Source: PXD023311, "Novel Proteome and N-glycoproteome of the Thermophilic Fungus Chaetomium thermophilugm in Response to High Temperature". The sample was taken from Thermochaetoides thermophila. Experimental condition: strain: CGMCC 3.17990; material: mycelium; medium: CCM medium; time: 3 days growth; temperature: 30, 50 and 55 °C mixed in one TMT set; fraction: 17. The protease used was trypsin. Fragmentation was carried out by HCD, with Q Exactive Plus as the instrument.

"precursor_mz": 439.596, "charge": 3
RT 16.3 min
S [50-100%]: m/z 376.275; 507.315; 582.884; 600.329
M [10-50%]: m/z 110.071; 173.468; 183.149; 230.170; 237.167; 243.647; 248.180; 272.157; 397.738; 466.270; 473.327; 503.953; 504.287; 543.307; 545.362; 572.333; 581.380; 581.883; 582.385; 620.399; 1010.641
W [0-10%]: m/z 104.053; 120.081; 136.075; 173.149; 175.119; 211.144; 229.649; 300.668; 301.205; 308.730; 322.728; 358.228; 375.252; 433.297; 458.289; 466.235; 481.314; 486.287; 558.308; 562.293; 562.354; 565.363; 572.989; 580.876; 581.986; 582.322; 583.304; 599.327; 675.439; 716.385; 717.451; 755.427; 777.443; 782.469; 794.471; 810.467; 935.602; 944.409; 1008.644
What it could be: {"(+229.16)-AGQGGPLMK(+229.16)": "99%"}
Intensity explained: 43% | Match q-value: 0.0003 | Source protein: Putative TATA binding protein interacting protein (CTHT_0027780, G0S784) | Position in protein: 889-897 | Neutral mass: 1315.766 Da | Order not shown by the fragments: none
Peaks accounted for: 376.275 -> y_1 | 507.315 -> y_2 | 620.399 -> y_3 | 717.451 -> y_4 | 301.205 -> b_1 | 358.228 -> b_2 | 486.287 -> b_3 | 543.307 -> b_4 | 600.329 -> b_5 | 810.467 -> b_7 | 582.322 -> b_5-H2O | 583.304 -> b_5-NH3 | 458.289 -> a_3 | 572.333 -> a_5 | 782.469 -> a_7 | 104.053 -> immonium M | 230.170 -> cleaved tag